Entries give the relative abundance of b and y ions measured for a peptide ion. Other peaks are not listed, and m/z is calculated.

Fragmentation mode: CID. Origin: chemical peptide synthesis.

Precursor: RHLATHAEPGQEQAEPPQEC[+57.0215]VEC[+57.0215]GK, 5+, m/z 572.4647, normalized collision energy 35
204.129 [4] (b3^2)
204.134 [4] (y2)
247.107 [1] (y4^2)
263.149 [2] (b7^3)
290.172 [2] (b5^2)
296.642 [2] (y5^2)
306.163 [1] (b8^3)
338.514 [2] (b9^3)
357.521 [4] (b10^3)
364.165 [8] (y3)
376.657 [15] (y6^2)
394.220 [1] (b7^2)
400.207 [16] (b11^3)
407.251 [2] (b3)
441.178 [10] (y7^2)
443.222 [68] (b12^3)
458.741 [19] (b8^2)
478.288 [2] (b4)
485.908 [88] (b13^3)
493.208 [48] (y4)
505.208 [15] (y8^2)
507.267 [9] (b9^2)
509.587 [41] (b14^3)
535.778 [23] (b10^2)
552.601 [100] (b15^3)
579.336 [1] (b5)
584.952 [13] (b16^3)
592.276 [19] (y5)
599.807 [61] (b11^2)
602.260 [97] (y10^2)
617.303 [3] (b17^3)
659.989 [12] (b18^3)
664.329 [21] (b12^2)
666.782 [28] (y11^2)
702.300 [45] (y12^2)
716.395 [2] (b6)
728.358 [23] (b13^2)
752.307 [19] (y6)
756.347 [12] (b20^3)
763.877 [10] (b14^2)
766.329 [26] (y13^2)
787.432 [5] (b7)
789.370 [5] (b21^3)
794.343 [3] (y21^3)
818.022 [1] (y22^3)
828.398 [40] (b15^2)
830.851 [11] (y14^2)
832.384 [3] (b22^3)
855.716 [1] (y23^3)
876.924 [1] (b16^2)
881.349 [25] (y7)
885.727 [5] (b23^3)
901.403 [5] (y24^3)
904.734 [3] (b24^3)
916.475 [1] (b8)
925.451 [1] (b17^2)
989.480 [3] (b18^2)
1009.408 [1] (y8)
1036.438 [1] (y18^2)
1106.460 [1] (y9)
1203.513 [2] (y10)
1351.600 [1] (y24^2)

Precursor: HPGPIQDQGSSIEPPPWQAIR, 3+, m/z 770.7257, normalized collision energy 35
235.119 [1] (b2)
244.153 [1] (y4^2)
288.203 [1] (y2)
337.193 [1] (y5^2)
359.240 [2] (y3)
373.185 [1] (b7^2)
385.719 [3] (y6^2)
389.193 [1] (b4)
434.245 [14] (y7^2)
437.214 [1] (b8^2)
482.772 [93] (y8^2)
487.299 [3] (y4)
502.277 [2] (b5)
509.241 [1] (b10^2)
547.293 [8] (y9^2)
603.835 [1] (y10^2)
609.299 [16] (b12^2)
630.336 [3] (b6)
647.351 [3] (y11^2)
673.820 [100] (b13^2)
719.378 [3] (y13^2)
722.347 [8] (b14^2)
745.363 [2] (b7)
783.407 [2] (y14^2)
819.400 [1] (b16^2)
840.921 [1] (y15^2)
867.484 [11] (y7)
873.421 [1] (b8)
904.950 [2] (y16^2)
912.439 [1] (b17^2)
930.443 [2] (b9)
964.536 [77] (y8)
976.469 [3] (b18^2)
1011.987 [2] (b19^2)
1017.475 [2] (b10)
1038.529 [2] (y19^2)
1093.579 [19] (y9)
1104.507 [3] (b11)
1206.663 [1] (y10)
1217.591 [7] (b12)
1293.695 [1] (y11)
1346.634 [27] (b13)
1443.686 [1] (b14)

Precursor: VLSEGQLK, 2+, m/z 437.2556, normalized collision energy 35
147.113 [1] (y1)
213.160 [30] (b2)
260.197 [1] (y2)
300.192 [2] (b3)
331.179 [1] (y6^2)
387.721 [2] (y7^2)
388.255 [2] (y3)
429.234 [17] (b4)
445.277 [3] (y4)
486.256 [1] (b5)
574.320 [3] (y5)
614.314 [1] (b6)
661.352 [100] (y6)
727.398 [1] (b7)
774.436 [4] (y7)

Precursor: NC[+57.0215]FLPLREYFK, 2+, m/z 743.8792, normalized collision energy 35
275.081 [19] (b2)
294.181 [7] (y2)
422.149 [52] (b3)
451.239 [1] (b7^2)
457.245 [9] (y3)
476.766 [2] (y7^2)
515.761 [1] (b8^2)
533.308 [1] (y8^2)
535.233 [7] (b4)
586.287 [4] (y4)
597.292 [2] (b9^2)
606.842 [8] (y9^2)
632.286 [1] (b5)
670.826 [2] (b10^2)
686.858 [10] (y10^2)
855.472 [2] (y6)
901.471 [4] (b7)
952.525 [100] (y7)
1030.514 [16] (b8)
1065.609 [23] (y8)
1193.577 [22] (b9)
1212.678 [18] (y9)
1340.646 [20] (b10)

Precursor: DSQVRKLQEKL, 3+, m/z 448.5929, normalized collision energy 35
132.102 [2] (y1)
195.123 [1] (y3^2)
203.066 [4] (b2)
259.153 [1] (y4^2)
260.197 [4] (y2)
315.695 [4] (y5^2)
331.125 [2] (b3)
357.698 [1] (b6^2)
379.742 [2] (y6^2)
389.239 [4] (y3)
414.240 [7] (b7^2)
430.193 [2] (b4)
457.793 [8] (y7^2)
478.270 [2] (b8^2)
507.327 [21] (y8^2)
517.298 [5] (y4)
542.791 [6] (b9^2)
571.356 [21] (y9^2)
586.294 [3] (b5)
606.838 [100] (b10^2)
614.872 [8] (y10^2)
630.382 [3] (y5)
714.389 [5] (b6)
758.477 [1] (y6)
827.473 [2] (b7)
914.578 [1] (y7)
955.532 [2] (b8)
1084.575 [1] (b9)

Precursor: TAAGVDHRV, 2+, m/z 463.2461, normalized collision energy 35
173.092 [13] (b2)
244.129 [10] (b3)
263.640 [5] (y4^2)
274.187 [12] (y2)
301.151 [9] (b4)
341.685 [16] (y6^2)
377.204 [100] (y7^2)
400.219 [29] (b5)
404.707 [19] (b8^2)
411.246 [46] (y3)
412.722 [18] (y8^2)
515.246 [12] (b6)
526.273 [84] (y4)
625.342 [13] (y5)
652.305 [8] (b7)
682.363 [26] (y6)
753.400 [28] (y7)
808.406 [2] (b8)
824.437 [1] (y8)

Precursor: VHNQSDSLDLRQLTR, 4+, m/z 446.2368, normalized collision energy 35
175.119 [3] (y1)
176.092 [1] (b3^2)
195.129 [1] (y3^2)
225.142 [1] (y5^3)
237.135 [4] (b2)
240.122 [5] (b4^2)
259.158 [1] (y4^2)
262.836 [1] (y6^3)
276.167 [6] (y2)
283.638 [14] (b5^2)
301.179 [1] (y7^3)
337.209 [3] (y5^2)
338.873 [7] (y8^3)
341.151 [26] (b6^2)
351.178 [2] (b3)
367.884 [18] (y9^3)
384.667 [15] (b7^2)
389.251 [5] (y3)
393.751 [100] (y6^2)
406.226 [6] (y10^3)
422.546 [2] (b11^3)
435.237 [9] (y11^3)
451.264 [47] (y7^2)
465.232 [2] (b12^3)
479.236 [8] (b4)
498.723 [16] (b9^2)
502.927 [2] (b13^3)
507.806 [31] (y8^2)
515.938 [2] (y13^3)
517.309 [5] (y4)
536.609 [2] (b14^3)
551.322 [93] (y9^2)
555.265 [6] (b10^2)
561.624 [4] (y14^3)
566.268 [5] (b5)
608.836 [55] (y10^2)
633.315 [2] (b11^2)
652.352 [8] (y11^2)
673.410 [1] (y5)
681.295 [7] (b6)
697.345 [1] (b12^2)
716.381 [1] (y12^2)
768.327 [2] (b7)
773.403 [1] (y13^2)
804.410 [1] (b14^2)
881.411 [1] (b8)
1109.522 [1] (b10)